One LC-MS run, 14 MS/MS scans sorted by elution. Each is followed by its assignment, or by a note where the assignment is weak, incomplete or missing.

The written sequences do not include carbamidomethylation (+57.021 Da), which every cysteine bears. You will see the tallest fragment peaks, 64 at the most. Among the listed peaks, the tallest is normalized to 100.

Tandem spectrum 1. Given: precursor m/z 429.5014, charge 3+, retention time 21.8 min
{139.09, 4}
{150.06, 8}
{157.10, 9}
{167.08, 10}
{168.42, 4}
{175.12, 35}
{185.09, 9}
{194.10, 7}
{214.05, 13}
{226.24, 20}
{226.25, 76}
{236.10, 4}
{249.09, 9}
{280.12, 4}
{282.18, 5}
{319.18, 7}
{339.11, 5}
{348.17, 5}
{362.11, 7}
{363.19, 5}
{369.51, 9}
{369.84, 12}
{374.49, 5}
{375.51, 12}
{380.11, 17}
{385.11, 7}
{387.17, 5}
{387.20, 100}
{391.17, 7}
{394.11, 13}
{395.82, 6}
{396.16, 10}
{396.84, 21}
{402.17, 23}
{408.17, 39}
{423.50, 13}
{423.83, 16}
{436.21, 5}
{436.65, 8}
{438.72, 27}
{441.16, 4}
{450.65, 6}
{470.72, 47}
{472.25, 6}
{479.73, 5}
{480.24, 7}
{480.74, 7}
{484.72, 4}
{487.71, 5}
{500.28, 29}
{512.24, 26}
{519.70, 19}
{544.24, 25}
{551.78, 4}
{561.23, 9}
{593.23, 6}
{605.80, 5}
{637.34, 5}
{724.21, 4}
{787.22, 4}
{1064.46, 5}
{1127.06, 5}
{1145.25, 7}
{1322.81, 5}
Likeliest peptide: TM[+15.9949]S[+79.9663]M[+15.9949]SHLPDR (prob. 0.85); else TM[+15.9949]SM[+15.9949]S[+79.9663]HLPDR (prob. 0.10)
Too few site-determining ions to place the modification firmly.
Backbone bonds with an ion: 7 of 9
Fragment matches, assuming the first: 387.20 is y3 | 470.72 is y8-98(2+) | 408.17 is precursor-64(3+) | 175.12 is y1 | 500.28 is y4 | 544.24 is y9-98(2+) | 396.84 is precursor-98(3+) | 519.70 is y8(2+) | 423.83 is precursor-18(3+) 13C | 394.11 is b6(2+) | 423.50 is precursor-18(3+) | 249.09 is b2 | 561.23 is y9-64(2+) | 185.09 is b2-64 | 319.18 is y5(2+) | 194.10 is y3(2+) | 385.11 is b6-18(2+) | 450.65 is b7(2+) | 593.23 is y9(2+) | 395.82 is y9(3+) | 487.71 is y8-64(2+) | 436.21 is y7(2+) | 637.34 is y5 | 787.22 is b6

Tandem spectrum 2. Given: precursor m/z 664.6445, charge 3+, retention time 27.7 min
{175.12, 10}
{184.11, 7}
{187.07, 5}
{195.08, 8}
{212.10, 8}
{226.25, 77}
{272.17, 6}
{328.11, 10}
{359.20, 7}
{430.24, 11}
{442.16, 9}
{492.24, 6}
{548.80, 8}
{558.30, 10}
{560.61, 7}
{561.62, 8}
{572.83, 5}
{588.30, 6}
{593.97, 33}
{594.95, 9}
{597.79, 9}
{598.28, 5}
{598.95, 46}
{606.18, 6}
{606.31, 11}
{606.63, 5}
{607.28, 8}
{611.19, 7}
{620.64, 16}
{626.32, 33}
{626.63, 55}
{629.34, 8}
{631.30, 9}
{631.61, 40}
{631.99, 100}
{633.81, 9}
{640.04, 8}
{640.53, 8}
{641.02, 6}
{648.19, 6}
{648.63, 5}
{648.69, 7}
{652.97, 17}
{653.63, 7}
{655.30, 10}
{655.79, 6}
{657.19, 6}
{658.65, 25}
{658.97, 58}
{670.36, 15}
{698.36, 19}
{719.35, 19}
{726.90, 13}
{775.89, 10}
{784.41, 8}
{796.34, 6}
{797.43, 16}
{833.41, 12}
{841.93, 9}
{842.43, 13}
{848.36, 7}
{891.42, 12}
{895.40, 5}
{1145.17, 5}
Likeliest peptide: NPDDIKDNGKVS[+79.9663]AQASPR (prob. 0.99)
Backbone bonds with an ion: 15 of 17
Fragment matches: 631.99 is precursor-98(3+) | 658.97 is precursor-17(3+) | 626.63 is y17(3+) | 658.65 is precursor-18(3+) | 719.35 is y13(2+) | 698.36 is y7-98 | 797.43 is y8-98 | 670.36 is y13-98(2+) | 842.43 is y16-98(2+) 13C | 726.90 is y14-98(2+) | 833.41 is y15(2+) | 606.31 is y12-98(2+) | 430.24 is y4 | 558.30 is y5 | 775.89 is y14(2+) | 175.12 is y1 | 328.11 is internal PDD | 655.30 is y12(2+) | 597.79 is y11(2+) | 841.93 is y16-98(2+) | 442.16 is b4 | 784.41 is y15-98(2+) | 195.08 is b2-17 | 212.10 is b2 | 629.34 is y6 | 548.80 is y11-98(2+) | 184.11 is a2 | 359.20 is y3 | 796.34 is y7 | 272.17 is y2 | 895.40 is y8

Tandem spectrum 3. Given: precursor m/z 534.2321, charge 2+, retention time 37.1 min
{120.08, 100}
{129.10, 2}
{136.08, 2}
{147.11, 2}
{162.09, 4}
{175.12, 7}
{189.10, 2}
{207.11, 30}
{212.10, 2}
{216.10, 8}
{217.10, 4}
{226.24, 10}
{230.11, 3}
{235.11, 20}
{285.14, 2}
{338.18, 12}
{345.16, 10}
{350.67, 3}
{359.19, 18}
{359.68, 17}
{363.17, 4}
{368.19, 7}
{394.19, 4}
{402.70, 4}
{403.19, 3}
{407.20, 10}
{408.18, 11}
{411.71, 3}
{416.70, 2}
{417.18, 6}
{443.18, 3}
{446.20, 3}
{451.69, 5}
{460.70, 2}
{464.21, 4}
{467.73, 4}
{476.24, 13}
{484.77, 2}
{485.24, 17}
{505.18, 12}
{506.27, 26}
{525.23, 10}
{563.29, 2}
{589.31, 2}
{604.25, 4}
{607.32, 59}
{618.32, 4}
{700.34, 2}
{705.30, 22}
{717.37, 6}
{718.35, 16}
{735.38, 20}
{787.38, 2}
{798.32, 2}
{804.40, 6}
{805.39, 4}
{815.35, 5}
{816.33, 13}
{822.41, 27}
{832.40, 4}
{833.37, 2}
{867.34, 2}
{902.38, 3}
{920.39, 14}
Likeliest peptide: FSQTVS[+79.9663]YR (prob. 0.99)
Backbone bonds with an ion: 7 of 7
Fragment matches: 120.08 is Imm-F | 607.32 is y5-98 | 207.11 is a2 | 822.41 is y7-98 | 506.27 is y4-98 | 705.30 is y5 | 735.38 is y6-98 | 235.11 is b2 | 485.24 is precursor-98(2+) | 920.39 is y7 | 816.33 is y6-17 | 338.18 is y2 | 505.18 is y3 | 408.18 is y6-18(2+) | 407.20 is y3-98 | 345.16 is b3-18 | 525.23 is precursor-18(2+) | 216.10 is internal SQ | 368.19 is y6-98(2+) | 175.12 is y1 | 417.18 is y6(2+) | 451.69 is y7-18(2+) | 815.35 is y6-18 | 217.10 is b2-18 | 604.25 is y4 | 464.21 is b4 | 363.17 is b3 | 446.20 is b4-18 | 411.71 is y7-98(2+) | 902.38 is y7-18 | 230.11 is internal QT | 460.70 is y7(2+) | 212.10 is internal QT-18 | 136.08 is Imm-Y

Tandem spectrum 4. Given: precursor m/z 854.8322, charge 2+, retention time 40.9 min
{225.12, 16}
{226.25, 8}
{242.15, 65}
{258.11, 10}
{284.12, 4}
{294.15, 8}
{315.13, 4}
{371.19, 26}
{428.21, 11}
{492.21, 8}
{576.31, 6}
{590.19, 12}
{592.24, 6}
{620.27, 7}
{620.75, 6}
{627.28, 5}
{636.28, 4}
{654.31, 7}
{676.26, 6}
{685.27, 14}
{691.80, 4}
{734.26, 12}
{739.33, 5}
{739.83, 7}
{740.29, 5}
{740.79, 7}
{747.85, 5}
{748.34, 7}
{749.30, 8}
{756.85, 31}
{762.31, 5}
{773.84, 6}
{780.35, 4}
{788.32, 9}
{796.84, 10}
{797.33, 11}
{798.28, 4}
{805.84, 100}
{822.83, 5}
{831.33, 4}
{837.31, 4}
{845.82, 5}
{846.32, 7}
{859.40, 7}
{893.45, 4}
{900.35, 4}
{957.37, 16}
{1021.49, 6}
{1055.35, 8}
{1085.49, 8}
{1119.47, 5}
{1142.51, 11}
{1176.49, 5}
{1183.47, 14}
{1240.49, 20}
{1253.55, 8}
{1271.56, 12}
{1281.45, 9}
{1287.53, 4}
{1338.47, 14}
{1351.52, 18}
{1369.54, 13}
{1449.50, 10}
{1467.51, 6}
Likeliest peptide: IQEGPEGS[+79.9663]LQS[+79.9663]EM[+15.9949]K (prob. 0.99)
Backbone bonds with an ion: 8 of 13
Fragment matches: 805.84 is precursor-98(2+) | 242.15 is b2 | 371.19 is b3 | 1240.49 is y11-98 | 957.37 is y8-98 | 225.12 is b2-17 | 1338.47 is y11 | 1183.47 is y10-98 | 685.27 is y12-98(2+) | 1369.54 is y12-98 | 590.19 is y4 | 734.26 is y12(2+) | 428.21 is b4 | 1449.50 is y12-18 | 258.11 is internal QE | 1281.45 is y10 | 492.21 is y4-98 | 294.15 is y2 | 749.30 is y13-98(2+) | 1055.35 is y8 | 846.32 is precursor-17(2+) | 620.27 is y5-98 | 654.31 is b6 | 1467.51 is y12 | 620.75 is y11-98(2+) | 1021.49 is b10-98 | 592.24 is y10-98(2+) | 1119.47 is b10 | 822.83 is precursor-64(2+) | 845.82 is precursor-18(2+) | 900.35 is y7-98 | 315.13 is internal QEG | 780.35 is b8-98 | 284.12 is internal EGP | 798.28 is y13(2+) | 831.33 is y6

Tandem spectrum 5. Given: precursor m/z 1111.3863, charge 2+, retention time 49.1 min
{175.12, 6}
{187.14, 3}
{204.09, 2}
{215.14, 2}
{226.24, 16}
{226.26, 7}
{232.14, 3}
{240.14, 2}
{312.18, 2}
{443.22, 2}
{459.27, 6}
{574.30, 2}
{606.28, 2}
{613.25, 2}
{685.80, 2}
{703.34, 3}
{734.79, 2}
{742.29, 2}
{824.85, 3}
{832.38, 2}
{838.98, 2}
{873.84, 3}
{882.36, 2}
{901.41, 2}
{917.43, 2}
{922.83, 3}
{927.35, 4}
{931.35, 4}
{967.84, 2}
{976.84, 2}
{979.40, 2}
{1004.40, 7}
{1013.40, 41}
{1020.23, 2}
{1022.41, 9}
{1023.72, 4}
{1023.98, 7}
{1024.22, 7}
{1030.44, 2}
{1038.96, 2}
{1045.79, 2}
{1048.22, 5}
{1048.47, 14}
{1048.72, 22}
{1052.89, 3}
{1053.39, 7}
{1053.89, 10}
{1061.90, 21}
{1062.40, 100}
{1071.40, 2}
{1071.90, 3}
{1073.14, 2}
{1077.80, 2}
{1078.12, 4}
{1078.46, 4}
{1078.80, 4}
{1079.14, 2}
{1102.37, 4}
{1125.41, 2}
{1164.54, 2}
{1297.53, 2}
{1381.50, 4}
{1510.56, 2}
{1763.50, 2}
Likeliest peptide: FDDYDRDS[+79.9663]ES[+79.9663]EEDNLGR (prob. 0.99)
Backbone bonds with an ion: 8 of 16
Fragment matches: 1062.40 is precursor-98(2+) | 459.27 is y4 | 175.12 is y1 | 927.35 is b7 | 1102.37 is precursor-18(2+) | 931.35 is y15-98(2+) | 873.84 is y14-98(2+) | 232.14 is y2 | 703.34 is y6 | 922.83 is y14(2+) | 1125.41 is b9-98 | 574.30 is y5 | 832.38 is y7 | 1030.44 is y9-98 | 901.41 is y8-98 | 734.79 is y12-98(2+) | 1763.50 is b13

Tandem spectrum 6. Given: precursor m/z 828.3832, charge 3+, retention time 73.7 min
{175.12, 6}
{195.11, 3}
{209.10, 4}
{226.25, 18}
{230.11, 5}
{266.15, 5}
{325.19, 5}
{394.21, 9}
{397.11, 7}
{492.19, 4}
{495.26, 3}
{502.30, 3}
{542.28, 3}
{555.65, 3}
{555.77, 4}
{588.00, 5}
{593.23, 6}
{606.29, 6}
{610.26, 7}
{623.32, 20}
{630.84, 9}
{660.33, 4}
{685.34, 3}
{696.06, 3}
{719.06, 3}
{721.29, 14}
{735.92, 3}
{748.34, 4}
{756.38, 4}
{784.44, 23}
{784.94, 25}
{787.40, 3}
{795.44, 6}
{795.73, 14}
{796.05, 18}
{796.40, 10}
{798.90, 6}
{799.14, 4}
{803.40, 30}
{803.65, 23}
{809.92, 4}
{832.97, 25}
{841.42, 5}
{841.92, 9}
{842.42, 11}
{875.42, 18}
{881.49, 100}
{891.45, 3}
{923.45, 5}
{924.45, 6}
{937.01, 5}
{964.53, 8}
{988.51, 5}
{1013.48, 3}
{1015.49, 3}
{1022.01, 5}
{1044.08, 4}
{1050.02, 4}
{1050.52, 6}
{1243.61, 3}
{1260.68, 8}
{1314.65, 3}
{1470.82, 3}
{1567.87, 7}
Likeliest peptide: HASKPSFSTQAS[+79.9663]WISQDQLER (prob. 0.85); else none of these (prob. 0.15)
Backbone bonds with an ion: 6 of 20
Fragment matches: 875.42 is y7 | 795.73 is precursor-98(3+) | 842.42 is b8 | 606.29 is b12-98(2+) | 175.12 is y1 | 988.51 is y8 | 209.10 is b2 | 660.33 is y5 | 1314.65 is y11-98 | 1243.61 is y10-98

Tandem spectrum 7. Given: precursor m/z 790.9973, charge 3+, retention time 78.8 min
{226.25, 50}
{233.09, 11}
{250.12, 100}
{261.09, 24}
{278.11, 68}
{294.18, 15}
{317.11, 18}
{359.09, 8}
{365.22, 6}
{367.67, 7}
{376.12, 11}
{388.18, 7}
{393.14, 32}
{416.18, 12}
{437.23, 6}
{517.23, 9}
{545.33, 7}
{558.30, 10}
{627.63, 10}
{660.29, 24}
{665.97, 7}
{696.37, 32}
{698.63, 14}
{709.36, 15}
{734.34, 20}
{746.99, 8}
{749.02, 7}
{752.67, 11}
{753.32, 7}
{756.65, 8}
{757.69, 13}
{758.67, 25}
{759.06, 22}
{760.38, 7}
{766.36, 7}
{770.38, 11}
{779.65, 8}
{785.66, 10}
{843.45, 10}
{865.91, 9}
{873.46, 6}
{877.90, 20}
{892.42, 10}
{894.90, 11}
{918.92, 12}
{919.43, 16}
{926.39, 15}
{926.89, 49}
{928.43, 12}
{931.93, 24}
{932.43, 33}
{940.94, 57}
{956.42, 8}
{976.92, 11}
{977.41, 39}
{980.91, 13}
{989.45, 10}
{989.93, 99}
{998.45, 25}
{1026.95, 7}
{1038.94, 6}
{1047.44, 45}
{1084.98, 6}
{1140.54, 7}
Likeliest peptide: NYDPSETS[+79.9663]EKCHFPSFAFK (prob. 0.50); else NYDPS[+79.9663]ETSEKCHFPSFAFK (prob. 0.20); else NYDPSET[+79.9663]SEKCHFPSFAFK (prob. 0.20)
Too few site-determining ions to place the modification firmly.
Fragment matches, assuming the first: 250.12 is a2 | 989.93 is y16(2+) | 278.11 is b2 | 940.94 is y16-98(2+) | 1047.44 is y17(2+) | 393.14 is b3 | 696.37 is y6 | 998.45 is y17-98(2+) | 660.29 is y16(3+) | 261.09 is b2-17 | 294.18 is y2 | 698.63 is y17(3+) | 376.12 is b3-17 | 843.45 is y7 | 1140.54 is y9 | 365.22 is y3

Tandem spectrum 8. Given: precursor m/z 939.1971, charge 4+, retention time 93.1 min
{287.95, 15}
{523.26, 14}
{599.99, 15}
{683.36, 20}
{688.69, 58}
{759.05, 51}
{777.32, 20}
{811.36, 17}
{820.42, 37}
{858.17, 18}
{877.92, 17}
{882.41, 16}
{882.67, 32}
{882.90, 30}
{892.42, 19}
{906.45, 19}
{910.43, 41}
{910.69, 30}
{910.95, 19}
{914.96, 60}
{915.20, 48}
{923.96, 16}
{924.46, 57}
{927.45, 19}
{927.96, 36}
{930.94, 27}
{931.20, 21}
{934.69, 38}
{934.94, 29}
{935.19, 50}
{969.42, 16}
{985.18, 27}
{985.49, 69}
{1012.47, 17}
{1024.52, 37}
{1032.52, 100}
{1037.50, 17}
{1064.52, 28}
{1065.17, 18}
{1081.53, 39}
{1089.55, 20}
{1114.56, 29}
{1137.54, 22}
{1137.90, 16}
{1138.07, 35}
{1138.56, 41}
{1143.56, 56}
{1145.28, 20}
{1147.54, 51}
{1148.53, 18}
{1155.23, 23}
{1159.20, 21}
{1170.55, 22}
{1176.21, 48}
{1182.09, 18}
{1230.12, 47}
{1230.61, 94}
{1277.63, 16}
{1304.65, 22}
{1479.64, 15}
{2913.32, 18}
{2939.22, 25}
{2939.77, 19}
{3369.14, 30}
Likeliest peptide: NLSTM[+15.9949]S[+79.9663]APLHFPSPNPLM[+15.9949]NNIAQNKPNNNPNVR (prob. 0.45); else NLS[+79.9663]TM[+15.9949]SAPLHFPSPNPLM[+15.9949]NNIAQNKPNNNPNVR (prob. 0.25); else NLST[+79.9663]M[+15.9949]SAPLHFPSPNPLM[+15.9949]NNIAQNKPNNNPNVR (prob. 0.15)
Too few site-determining ions to place the modification firmly.
Fragment matches, assuming the first: 1032.52 is y18(2+) | 1230.61 is y22(2+) 13C | 688.69 is y18(3+) | 924.46 is y8 | 759.05 is y20(3+) | 935.19 is precursor-17(4+) 13C | 1176.21 is y31(3+) | 1230.12 is y22(2+) | 934.69 is precursor-18(4+) | 820.42 is y22(3+) | 927.96 is y16(2+) 13C | 1138.07 is y20(2+) | 882.67 is y31(4+) 13C | 934.94 is precursor-17(4+) | 1064.52 is y28(3+) | 985.18 is y26(3+) | 1089.55 is y19(2+) | 683.36 is y12(2+) | 927.45 is y16(2+) | 882.41 is y31(4+) | 1277.63 is y11-17 | 1479.64 is b13

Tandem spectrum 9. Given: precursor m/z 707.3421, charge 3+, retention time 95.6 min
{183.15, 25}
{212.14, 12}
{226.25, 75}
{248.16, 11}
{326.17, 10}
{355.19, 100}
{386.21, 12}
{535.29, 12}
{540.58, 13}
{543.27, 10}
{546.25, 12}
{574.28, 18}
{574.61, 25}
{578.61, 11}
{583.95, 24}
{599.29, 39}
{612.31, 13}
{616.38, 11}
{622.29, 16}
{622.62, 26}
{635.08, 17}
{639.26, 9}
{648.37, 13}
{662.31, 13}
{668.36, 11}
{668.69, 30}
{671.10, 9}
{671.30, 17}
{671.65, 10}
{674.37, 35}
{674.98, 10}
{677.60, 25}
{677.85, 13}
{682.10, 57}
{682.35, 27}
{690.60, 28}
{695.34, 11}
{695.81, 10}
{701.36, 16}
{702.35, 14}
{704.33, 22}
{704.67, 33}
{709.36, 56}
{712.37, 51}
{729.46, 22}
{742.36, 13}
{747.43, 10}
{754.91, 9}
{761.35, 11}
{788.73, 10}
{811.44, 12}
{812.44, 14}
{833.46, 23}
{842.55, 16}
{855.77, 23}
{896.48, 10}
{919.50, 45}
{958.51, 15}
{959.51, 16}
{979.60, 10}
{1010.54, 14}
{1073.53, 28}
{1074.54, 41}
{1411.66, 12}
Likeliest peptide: [+42.0106]-ASSS[+79.9663]PTQLAHVPIPPEPGGR (prob. 0.70); else [+42.0106]-AS[+79.9663]SSPTQLAHVPIPPEPGGR (prob. 0.10); else [+42.0106]-ASS[+79.9663]SPTQLAHVPIPPEPGGR (prob. 0.10)
Too few site-determining ions to place the modification firmly.
Fragment matches, assuming the first: 355.19 is y7(2+) | 709.36 is y7 | 919.50 is y9 | 833.46 is y16(2+) | 612.31 is y6 | 1411.66 is b13 | 386.21 is y4

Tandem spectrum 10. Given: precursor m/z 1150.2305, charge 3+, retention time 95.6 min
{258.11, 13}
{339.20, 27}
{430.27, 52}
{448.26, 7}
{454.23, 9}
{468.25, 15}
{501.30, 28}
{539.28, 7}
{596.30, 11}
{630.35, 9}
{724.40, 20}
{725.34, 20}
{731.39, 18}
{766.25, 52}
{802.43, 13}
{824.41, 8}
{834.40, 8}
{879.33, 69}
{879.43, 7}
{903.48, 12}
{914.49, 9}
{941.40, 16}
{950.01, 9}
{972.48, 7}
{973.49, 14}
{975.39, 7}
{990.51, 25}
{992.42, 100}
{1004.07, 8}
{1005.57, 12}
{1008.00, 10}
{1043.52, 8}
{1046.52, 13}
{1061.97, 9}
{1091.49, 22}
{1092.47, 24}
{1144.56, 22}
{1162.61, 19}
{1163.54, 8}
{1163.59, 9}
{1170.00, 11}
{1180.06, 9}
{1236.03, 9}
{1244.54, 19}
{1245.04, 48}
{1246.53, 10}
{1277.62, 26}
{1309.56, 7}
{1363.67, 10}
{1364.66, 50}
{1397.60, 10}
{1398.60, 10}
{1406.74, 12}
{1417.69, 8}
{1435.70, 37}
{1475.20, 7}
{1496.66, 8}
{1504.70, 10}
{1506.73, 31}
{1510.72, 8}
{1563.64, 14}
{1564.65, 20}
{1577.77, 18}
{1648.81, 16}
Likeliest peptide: GKPLEQAPLAS[+79.9663]SSSAPSLAAAASNATSTATEAPSVK (prob. 0.30); else GKPLEQAPLASS[+79.9663]SSAPSLAAAASNATSTATEAPSVK (prob. 0.20); else GKPLEQAPLASSS[+79.9663]SAPSLAAAASNATSTATEAPSVK (prob. 0.20); else GKPLEQAPLASSSS[+79.9663]APSLAAAASNATSTATEAPSVK (prob. 0.15)
Too few site-determining ions to place the modification firmly.
Fragment matches, assuming the first: 430.27 is y4 | 501.30 is y5 | 990.51 is y10 | 1144.56 is precursor-17(3+) | 724.40 is b7 | 731.39 is y7 | 468.25 is internal PLEQ | 973.49 is y10-17 | 802.43 is y8 | 903.48 is y9 | 1406.74 is b15-98 | 1005.57 is b10 | 1363.67 is y14 | 1504.70 is b15 | 1008.00 is b21(2+) | 630.35 is y6 | 1043.52 is b22(2+) | 1417.69 is y15-17 | 824.41 is y18(2+) | 539.28 is internal PLEQA | 972.48 is b20(2+)

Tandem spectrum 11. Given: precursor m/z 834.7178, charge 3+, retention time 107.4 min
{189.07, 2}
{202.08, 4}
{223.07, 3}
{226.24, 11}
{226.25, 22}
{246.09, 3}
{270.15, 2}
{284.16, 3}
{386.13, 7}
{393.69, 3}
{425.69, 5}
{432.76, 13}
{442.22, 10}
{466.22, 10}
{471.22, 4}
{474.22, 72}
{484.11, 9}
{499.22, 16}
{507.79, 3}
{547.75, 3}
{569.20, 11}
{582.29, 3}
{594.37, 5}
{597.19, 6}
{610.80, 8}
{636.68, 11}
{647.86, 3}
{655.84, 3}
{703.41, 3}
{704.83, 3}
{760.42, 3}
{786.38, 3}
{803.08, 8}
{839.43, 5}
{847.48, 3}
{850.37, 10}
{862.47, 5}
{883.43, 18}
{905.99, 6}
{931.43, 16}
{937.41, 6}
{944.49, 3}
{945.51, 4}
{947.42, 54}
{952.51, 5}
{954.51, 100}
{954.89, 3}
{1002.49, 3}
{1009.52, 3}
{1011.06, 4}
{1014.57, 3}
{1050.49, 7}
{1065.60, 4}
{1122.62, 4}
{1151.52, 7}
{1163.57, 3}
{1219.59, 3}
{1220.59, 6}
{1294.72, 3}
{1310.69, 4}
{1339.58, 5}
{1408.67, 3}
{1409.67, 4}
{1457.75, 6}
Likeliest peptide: LTS[+79.9663]PVSSGQLLGMGFPPGM[+15.9949]ESTGR (prob. 0.60); else LTSPVSS[+79.9663]GQLLGMGFPPGM[+15.9949]ESTGR (prob. 0.15); else LT[+79.9663]SPVSSGQLLGMGFPPGM[+15.9949]ESTGR (prob. 0.10)
Too few site-determining ions to place the modification firmly.
Fragment matches, assuming the first: 474.22 is y9(2+) | 947.42 is y9 | 883.43 is y9-64 | 850.37 is y8 | 442.22 is y9-64(2+) | 1151.52 is y11 | 1050.49 is b10 | 1220.59 is b12 | 1457.75 is b15-98 | 937.41 is b9 | 1339.58 is y13 | 425.69 is y8(2+) | 952.51 is b10-98 | 839.43 is b9-98 | 1122.62 is b12-98 | 1065.60 is b11-98 | 1310.69 is b14-98 | 1409.67 is b14 13C | 547.75 is y10(2+) | 284.16 is b3-98 | 246.09 is internal GMG | 786.38 is y8-64 | 393.69 is y8-64(2+) | 1408.67 is b14 | 1163.57 is b11

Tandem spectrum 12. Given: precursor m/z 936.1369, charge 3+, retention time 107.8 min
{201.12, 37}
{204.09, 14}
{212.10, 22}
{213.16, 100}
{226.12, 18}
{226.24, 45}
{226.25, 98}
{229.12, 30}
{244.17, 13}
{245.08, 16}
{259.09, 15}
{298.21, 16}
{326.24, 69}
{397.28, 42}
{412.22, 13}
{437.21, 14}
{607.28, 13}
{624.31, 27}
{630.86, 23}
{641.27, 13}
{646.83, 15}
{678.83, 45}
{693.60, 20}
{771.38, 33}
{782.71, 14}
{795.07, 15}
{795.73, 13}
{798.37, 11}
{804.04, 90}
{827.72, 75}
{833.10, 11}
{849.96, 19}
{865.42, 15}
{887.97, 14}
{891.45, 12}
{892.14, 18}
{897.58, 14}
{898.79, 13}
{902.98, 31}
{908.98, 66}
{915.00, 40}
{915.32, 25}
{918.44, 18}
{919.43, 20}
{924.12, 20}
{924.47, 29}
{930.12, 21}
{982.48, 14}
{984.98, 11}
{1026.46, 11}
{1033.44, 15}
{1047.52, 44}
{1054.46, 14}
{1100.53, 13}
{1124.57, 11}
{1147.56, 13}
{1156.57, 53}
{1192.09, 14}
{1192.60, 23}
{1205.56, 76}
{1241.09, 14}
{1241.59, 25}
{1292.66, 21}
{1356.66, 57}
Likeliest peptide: VLIAPNGSVYS[+79.9663]LGVPLLAEHM[+15.9949]NSSNK (prob. 0.40); else VLIAPNGS[+79.9663]VYSLGVPLLAEHM[+15.9949]NSSNK (prob. 0.20); else none of these (prob. 0.40)
Too few site-determining ions to place the modification firmly.
Fragment matches, assuming the first: 213.16 is b2 | 1205.56 is y22(2+) | 827.72 is y23(3+) | 326.24 is b3 | 1356.66 is y12 | 1156.57 is y22-98(2+) | 678.83 is y12(2+) | 397.28 is b4 | 1241.59 is y11-18 | 1192.60 is y23-98(2+) 13C | 1292.66 is y12-64 | 298.21 is internal LIA | 1033.44 is y9 | 646.83 is y12-64(2+) | 865.42 is y24(3+) | 1241.09 is y23(2+) | 1192.09 is y23-98(2+)

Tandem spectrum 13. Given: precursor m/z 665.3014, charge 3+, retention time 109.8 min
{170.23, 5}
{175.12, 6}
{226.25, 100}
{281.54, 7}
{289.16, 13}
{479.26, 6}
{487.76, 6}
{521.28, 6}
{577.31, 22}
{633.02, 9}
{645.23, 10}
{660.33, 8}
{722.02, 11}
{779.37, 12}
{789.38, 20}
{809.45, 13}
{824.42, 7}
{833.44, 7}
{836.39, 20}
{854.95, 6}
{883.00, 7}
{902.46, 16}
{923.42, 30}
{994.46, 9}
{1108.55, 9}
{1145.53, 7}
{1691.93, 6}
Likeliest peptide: S[+79.9663]YSNLLELASGDSPTFGR (prob. 0.65); else SYS[+79.9663]NLLELASGDSPTFGR (prob. 0.35)
Too few site-determining ions to place the modification firmly.
Fragment matches, assuming the first: 923.42 is y9 | 577.31 is y5 | 836.39 is y8 | 789.38 is b7-98 | 902.46 is b8-98 | 289.16 is y5(2+) | 779.37 is y7 | 645.23 is b5 | 994.46 is y10 | 660.33 is b6-98 | 175.12 is y1

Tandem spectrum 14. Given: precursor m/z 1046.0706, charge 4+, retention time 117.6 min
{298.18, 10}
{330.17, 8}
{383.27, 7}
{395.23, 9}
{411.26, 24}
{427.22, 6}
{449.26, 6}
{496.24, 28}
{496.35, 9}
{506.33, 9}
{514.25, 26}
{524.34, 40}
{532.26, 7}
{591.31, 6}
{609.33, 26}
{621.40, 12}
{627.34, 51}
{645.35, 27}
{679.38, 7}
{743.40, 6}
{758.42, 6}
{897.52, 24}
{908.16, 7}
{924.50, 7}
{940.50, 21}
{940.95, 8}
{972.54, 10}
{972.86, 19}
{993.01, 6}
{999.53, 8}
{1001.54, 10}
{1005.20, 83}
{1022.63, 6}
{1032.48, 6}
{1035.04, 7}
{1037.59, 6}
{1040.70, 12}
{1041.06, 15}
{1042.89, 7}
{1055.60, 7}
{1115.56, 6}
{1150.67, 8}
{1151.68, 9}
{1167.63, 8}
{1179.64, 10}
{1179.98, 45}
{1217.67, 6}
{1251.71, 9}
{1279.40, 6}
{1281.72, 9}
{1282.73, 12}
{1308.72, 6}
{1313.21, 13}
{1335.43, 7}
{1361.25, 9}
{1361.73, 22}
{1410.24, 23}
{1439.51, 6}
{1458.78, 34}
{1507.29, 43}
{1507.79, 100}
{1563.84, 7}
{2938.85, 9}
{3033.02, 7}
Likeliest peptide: SIETTIPSIILPPPPPGPLS[+79.9663]PVTTAQKSPSSLPPSLSLQR (prob. 0.50); else SIETTIPSIILPPPPPGPLSPVTTAQKS[+79.9663]PSSLPPSLSLQR (prob. 0.30); else none of these (prob. 0.20)
Too few site-determining ions to place the modification firmly.
Fragment matches, assuming the first: 1507.79 is y29(2+) 13C | 1005.20 is y29(3+) | 627.34 is b6-18 | 1507.29 is y29(2+) | 524.34 is internal PSIIL | 1458.78 is y28(2+) | 645.35 is b6 | 514.25 is b5-18 | 897.52 is y8 | 411.26 is internal IPSI | 1410.24 is y27(2+) | 1361.73 is y26(2+) | 940.50 is y27(3+) | 972.86 is y28(3+) | 1282.73 is y12 13C | 621.40 is internal PSIILP | 1179.64 is y34(3+) | 298.18 is internal IPS | 1361.25 is y27-98(2+) | 1151.68 is b11-18 13C | 395.23 is internal SLPP | 1281.72 is y12 | 330.17 is b3 | 1150.67 is b11-18 | 1167.63 is y11-17 | 1563.84 is y30(2+) | 908.16 is y26(3+) | 532.26 is b5 | 924.50 is b9-18 | 1042.89 is y30(3+) | 1055.60 is b10 | 1037.59 is b10-18 | 449.26 is y8(2+)

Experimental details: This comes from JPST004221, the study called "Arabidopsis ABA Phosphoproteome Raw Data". Sample from Arabidopsis thaliana. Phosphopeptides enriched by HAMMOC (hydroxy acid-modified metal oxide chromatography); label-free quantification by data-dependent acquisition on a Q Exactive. Conditions of this sample: strain: Col-0; genotype: wild type; material: shoot; treatment: abscisic acid (ABA); dose: 50 µM; time: 90 min; extract: phosphopeptide enrichment (HAMMOC). Proteins were proteolysed with trypsin. The mass spectrometer used was Q Exactive, with HCD as the fragmentation method.